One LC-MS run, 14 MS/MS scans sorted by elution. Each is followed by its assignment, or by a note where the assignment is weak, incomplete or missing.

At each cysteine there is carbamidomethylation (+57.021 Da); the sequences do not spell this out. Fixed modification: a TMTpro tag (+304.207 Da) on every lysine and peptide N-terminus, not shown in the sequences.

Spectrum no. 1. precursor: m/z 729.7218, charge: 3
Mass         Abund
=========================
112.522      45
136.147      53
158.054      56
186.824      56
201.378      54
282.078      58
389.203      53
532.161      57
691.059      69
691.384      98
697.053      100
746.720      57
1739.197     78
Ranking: unidentified

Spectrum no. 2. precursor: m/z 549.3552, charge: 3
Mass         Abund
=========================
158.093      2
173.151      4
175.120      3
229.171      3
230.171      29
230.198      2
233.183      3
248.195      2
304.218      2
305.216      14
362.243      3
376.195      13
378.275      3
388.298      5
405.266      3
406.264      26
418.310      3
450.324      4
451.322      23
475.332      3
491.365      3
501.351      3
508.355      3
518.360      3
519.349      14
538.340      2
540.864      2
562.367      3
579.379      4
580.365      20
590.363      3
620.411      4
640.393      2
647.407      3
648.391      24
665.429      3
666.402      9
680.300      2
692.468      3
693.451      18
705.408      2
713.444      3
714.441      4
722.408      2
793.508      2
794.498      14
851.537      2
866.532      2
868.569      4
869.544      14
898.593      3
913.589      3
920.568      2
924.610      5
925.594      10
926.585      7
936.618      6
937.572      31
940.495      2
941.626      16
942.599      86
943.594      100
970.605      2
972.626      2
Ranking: no peptide assigned

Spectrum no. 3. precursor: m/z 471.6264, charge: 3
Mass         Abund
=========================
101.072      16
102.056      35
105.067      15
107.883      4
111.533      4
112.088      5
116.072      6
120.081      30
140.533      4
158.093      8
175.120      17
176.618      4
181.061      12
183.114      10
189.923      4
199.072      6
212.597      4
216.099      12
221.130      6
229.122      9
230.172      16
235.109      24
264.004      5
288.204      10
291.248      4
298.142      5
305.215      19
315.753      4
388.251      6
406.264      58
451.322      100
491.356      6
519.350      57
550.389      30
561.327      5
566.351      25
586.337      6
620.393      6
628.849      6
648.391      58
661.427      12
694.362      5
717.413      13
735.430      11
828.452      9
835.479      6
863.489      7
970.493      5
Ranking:
1) TLESQVK (prob. 95%)
Modified residues: only the fixed ones
Explained intensity: 60%
Order not fixed by the main ion series: none
Annotated peaks:
- 101.07: imm Q
- 102.06: imm E
- 216.10: internal-SQ
- 305.22: cleaved tag
- 406.26: b1
- 451.32: y1
- 491.36: a2
- 519.35: b2
- 550.39: y2
- 620.39: a3
- 648.39: b3
- 661.43: y3-17
- 717.41: b4-18
- 735.43: b4
- 863.49: b5

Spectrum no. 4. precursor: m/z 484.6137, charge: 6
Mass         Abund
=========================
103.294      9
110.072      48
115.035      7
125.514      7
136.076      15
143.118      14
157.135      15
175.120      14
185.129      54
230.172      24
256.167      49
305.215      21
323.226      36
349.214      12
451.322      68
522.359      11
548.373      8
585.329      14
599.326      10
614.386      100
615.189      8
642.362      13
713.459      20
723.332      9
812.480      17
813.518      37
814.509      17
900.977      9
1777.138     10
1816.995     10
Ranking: not identified

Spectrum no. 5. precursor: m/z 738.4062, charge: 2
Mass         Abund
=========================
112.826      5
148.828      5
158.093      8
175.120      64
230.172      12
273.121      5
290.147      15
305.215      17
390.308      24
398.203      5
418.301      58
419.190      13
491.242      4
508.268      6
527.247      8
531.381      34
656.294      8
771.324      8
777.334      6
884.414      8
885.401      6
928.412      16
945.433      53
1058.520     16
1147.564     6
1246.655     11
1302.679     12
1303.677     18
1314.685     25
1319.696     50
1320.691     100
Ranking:
1) IIPATQEEDR (prob. 90%)
Modified residues: only the fixed ones
Explained intensity: 56%
Order not fixed by the main ion series: P3-A4, T5-E7
Annotated peaks:
- 158.09: y1-17
- 175.12: y1
- 273.12: y2-17
- 290.15: y2
- 305.22: cleaved tag
- 390.31: a1
- 398.20: internal-PATQ
- 418.30: b1
- 419.19: y3
- 527.25: internal-PATQE
- 531.38: b2
- 656.29: internal-PATQEE
- 777.33: y6
- 928.41: y8-17
- 945.43: y8
- 1058.52: y9

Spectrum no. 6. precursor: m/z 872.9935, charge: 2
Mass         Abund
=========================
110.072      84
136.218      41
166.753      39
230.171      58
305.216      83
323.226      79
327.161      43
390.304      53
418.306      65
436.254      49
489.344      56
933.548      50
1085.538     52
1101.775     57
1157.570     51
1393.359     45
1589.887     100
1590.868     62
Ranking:
1) LAVNREM(+15.99)EIPPR (prob. 50%)
Annotated peaks:
- 305.22: cleaved tag
- 390.30: a1
- 418.31: b1
- 489.34: b2
- 1157.57: y9

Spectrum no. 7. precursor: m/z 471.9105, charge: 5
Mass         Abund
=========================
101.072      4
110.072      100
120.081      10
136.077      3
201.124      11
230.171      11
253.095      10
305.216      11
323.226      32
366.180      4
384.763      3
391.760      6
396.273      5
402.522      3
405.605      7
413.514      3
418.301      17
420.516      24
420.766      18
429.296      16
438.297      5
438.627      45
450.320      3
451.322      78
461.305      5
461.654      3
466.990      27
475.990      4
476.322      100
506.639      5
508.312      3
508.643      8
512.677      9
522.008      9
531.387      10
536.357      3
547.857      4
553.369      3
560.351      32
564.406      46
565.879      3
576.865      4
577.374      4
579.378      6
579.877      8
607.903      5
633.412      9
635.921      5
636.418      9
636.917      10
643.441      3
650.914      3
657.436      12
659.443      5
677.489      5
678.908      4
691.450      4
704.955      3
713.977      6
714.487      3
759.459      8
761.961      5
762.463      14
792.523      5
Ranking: none found

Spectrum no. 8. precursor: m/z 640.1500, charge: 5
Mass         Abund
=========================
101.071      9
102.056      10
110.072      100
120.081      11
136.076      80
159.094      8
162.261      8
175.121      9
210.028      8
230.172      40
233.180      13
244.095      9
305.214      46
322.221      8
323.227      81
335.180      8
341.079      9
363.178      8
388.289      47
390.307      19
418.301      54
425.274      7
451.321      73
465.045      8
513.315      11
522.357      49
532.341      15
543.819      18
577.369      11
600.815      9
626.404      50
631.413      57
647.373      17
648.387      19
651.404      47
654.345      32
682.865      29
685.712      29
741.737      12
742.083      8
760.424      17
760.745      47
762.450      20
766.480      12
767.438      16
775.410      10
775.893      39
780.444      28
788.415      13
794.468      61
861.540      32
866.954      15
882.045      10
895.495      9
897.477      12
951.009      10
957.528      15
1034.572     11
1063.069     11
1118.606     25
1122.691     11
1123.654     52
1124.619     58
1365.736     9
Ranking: unknown

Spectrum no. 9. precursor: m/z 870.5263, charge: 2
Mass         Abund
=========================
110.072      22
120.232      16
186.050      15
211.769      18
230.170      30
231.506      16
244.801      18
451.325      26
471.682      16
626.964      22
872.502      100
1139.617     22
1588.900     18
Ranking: not identified

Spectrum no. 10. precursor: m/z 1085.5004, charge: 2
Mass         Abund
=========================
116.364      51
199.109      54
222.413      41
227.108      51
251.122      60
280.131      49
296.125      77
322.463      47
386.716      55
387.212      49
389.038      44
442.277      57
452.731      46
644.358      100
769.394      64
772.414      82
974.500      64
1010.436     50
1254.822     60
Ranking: unidentified

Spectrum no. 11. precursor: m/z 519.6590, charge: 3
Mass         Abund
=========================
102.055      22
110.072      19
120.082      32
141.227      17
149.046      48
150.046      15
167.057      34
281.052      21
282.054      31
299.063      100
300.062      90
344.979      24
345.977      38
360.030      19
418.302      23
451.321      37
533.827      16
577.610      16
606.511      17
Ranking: none found

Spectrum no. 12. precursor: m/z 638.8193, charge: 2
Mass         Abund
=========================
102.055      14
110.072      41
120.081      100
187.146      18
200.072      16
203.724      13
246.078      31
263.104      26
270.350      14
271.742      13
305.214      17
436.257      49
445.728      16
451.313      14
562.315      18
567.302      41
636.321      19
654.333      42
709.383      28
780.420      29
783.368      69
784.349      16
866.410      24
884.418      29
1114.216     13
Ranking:
1) MMSETLNF (prob. 75%)
Annotated peaks:
- 102.06: imm E
- 120.08: imm F
- 263.10: y2-17
- 305.21: cleaved tag
- 436.26: b1
- 567.30: b2
- 636.32: b3-18
- 654.33: b3
- 783.37: b4
- 866.41: b5-18
- 884.42: b5

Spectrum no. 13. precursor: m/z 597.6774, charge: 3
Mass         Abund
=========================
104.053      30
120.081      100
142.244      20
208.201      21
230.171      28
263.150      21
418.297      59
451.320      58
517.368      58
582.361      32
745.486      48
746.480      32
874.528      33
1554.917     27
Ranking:
1) LVIDEMGFMK (prob. 95%)
Modified residues: only the fixed ones
Explained intensity: 74%
Order not fixed by the main ion series: I3-D4, M6-F8
Annotated peaks:
- 104.05: imm M
- 120.08: imm F
- 418.30: b1
- 451.32: y1
- 517.37: b2
- 582.36: y2
- 745.49: b4
- 874.53: b5

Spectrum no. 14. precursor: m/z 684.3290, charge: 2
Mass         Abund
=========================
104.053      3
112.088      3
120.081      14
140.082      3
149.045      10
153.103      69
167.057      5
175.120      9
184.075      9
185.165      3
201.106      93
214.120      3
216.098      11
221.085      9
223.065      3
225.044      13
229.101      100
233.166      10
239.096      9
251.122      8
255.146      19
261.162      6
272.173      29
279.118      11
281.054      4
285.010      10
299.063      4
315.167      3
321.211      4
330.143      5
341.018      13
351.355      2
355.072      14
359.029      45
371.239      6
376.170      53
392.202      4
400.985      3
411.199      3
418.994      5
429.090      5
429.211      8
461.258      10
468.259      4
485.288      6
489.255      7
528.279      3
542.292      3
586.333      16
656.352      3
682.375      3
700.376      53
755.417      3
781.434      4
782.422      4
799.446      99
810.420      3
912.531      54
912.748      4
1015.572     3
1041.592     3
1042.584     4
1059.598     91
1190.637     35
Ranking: no confident match

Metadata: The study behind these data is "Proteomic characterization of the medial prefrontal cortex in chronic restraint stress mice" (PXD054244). Organism(s): Mus musculus. Sample details: material: medial prefrontal cortex. Protease used: trypsin. Acquired on Orbitrap Fusion Lumos.